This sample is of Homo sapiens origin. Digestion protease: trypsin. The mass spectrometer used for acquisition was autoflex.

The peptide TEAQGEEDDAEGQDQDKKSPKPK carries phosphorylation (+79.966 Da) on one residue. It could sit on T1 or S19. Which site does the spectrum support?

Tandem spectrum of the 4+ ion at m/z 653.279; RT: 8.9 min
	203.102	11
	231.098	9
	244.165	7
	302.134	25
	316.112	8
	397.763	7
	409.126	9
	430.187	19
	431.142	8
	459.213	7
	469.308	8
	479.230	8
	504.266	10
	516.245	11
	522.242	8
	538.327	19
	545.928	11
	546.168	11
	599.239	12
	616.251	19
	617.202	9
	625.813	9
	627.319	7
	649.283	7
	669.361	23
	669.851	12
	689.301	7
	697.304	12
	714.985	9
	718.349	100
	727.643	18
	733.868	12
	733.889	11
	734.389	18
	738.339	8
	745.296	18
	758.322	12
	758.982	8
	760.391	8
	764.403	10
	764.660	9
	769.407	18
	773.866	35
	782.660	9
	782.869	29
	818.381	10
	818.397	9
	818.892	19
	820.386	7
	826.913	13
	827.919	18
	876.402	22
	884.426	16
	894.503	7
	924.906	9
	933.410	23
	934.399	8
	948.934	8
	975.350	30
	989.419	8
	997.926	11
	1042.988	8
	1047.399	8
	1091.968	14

Position of the modification: S19. Written out: TEAQGEEDDAEGQDQDKKS[+79.9663]PKPK. Supporting ion data: y12²⁺ at 718.349, y13²⁺ at 782.869 and b9 at 975.350. Fit: S19, not T1.

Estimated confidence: 0.99
Peaks accounted for:
203.102: a2
231.098: b2
244.165: y2
302.134: b3
316.112: internal-GEE
397.763: y7-H3PO4²⁺
430.187: b4
431.142: internal-GEED
469.308: y4
479.230: y12³⁺
504.266: y8²⁺
522.242: y13³⁺
538.327: y5-H3PO4
545.928: y14³⁺
599.239: b6-NH3
616.251: b6
625.813: y10²⁺
669.361: y12-H3PO4²⁺
718.349: y12²⁺
727.643: y19³⁺
733.889: y13-H3PO4²⁺
734.389: y13-H3PO4²⁺ M+1
745.296: b7
764.403: y6
769.407: y14-H3PO4²⁺
773.866: y13-H2O²⁺
782.869: y13²⁺
818.397: y14²⁺
826.913: y15-H3PO4²⁺
884.426: y16-H3PO4²⁺
924.906: y16-NH3²⁺
933.410: y16²⁺
948.934: y17-H3PO4²⁺
975.350: b9
989.419: y17-NH3²⁺
997.926: y17²⁺